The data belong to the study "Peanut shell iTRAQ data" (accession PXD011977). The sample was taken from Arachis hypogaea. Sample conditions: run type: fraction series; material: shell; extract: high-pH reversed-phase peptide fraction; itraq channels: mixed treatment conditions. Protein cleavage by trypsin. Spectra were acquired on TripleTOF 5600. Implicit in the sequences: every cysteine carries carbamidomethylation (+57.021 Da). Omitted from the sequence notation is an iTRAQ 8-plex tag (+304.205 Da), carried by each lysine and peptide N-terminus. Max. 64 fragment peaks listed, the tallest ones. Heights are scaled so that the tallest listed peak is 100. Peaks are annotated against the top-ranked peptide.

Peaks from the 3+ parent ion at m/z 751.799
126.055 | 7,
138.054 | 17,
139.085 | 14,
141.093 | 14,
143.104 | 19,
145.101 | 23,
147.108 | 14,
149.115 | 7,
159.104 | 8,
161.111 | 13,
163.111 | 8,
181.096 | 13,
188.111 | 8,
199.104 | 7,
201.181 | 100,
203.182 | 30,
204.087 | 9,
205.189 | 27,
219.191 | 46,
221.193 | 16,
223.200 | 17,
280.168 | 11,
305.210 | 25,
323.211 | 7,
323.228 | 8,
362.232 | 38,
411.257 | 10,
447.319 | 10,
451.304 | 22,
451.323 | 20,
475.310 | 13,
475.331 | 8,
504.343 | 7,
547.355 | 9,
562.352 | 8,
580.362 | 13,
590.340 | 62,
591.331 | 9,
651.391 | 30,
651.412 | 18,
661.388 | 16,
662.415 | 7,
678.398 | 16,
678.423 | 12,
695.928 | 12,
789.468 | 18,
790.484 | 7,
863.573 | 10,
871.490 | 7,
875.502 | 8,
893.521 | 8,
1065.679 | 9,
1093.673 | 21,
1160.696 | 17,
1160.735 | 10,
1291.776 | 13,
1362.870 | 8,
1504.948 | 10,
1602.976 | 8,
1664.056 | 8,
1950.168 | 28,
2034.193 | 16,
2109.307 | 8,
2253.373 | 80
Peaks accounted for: 451.32: y1 | 580.36: y2 | 651.39: y3 | 1160.74: y8 | 1664.06: y10 | 362.23: b1 | 475.31: b2 | 590.34: b3 | 661.39: b4 | 1093.67: b5 | 547.36: b5 2+ | 1291.78: b7 | 695.93: b8 2+ | 1602.98: b10 | 893.52: b12-NH3 2+ | 447.32: a2 | 562.35: a3 | 1065.68: a5 | 2253.37: parent | 411.26: int PTVL | 305.21: intact tag
Putative peptide: GLDAKPTVLVAEK, firm, 99%
Mods: only the fixed ones; Calculated monoisotopic mass: 2252.3872 Da; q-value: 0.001